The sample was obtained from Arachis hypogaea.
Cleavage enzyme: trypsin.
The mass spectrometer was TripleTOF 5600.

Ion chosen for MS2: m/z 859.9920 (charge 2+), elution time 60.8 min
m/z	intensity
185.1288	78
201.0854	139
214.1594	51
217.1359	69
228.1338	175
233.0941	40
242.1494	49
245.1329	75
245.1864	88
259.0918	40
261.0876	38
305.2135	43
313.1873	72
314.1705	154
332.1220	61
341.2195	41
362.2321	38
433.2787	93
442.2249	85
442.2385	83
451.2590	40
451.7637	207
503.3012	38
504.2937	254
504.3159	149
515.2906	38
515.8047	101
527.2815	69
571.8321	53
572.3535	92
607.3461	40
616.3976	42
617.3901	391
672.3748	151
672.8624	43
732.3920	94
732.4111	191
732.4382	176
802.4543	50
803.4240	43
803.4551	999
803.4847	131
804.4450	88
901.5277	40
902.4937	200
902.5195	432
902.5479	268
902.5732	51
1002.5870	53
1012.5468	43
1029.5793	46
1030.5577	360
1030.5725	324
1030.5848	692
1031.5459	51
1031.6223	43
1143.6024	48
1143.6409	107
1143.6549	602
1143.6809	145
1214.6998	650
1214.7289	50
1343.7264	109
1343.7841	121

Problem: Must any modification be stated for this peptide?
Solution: Yes, the peptide carries an iTRAQ 8-plex tag on the N-terminus and deamidation on N5.

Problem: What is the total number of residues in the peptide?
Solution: Length: 14 residues.

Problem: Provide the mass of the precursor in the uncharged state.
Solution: With 1.00728 as the proton mass, (m/z − 1.00728) × 2 = 1717.969 Da.

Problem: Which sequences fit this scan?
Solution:
- [iTRAQ8plex]-GAALN[Deamidated]AVQIAEMLL: secure, 99%

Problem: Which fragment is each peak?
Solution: 185.1288 = internal AL, 201.0854 = internal AE, 217.1359 = internal ML-CO, 228.1338 = internal VQ, 233.0941 = internal EM-CO, 242.1494 = internal QI, 245.1329 = internal ML, 245.1864 = y2, 261.0876 = internal EM, 305.2135 = cleaved tag, 313.1873 = internal QIA, 314.1705 = internal IAE, 341.2195 = internal VQI, 362.2321 = b1, 433.2787 = b2, 442.2249 = internal QIAE, 504.3159 = b3, 617.3901 = b4, 732.4111 = b5, 803.4551 = b6, 902.5195 = b7, 1002.5870 = a8, 1030.5848 = b8, 1143.6549 = b9, 1214.6998 = b10, 1343.7264 = b11

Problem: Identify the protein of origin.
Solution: aspartate-semialdehyde dehydrogenase (Ahy_A03g010781, A0A445DNJ6), residues 363 to 376; the same sequence is also encoded elsewhere (other genes: 1).

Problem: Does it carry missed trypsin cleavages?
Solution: No missed sites.

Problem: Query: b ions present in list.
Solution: b1, b2, b3, b4, b5, b6, b7, b8, b9, b10 and b11.

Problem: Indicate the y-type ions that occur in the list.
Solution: y2.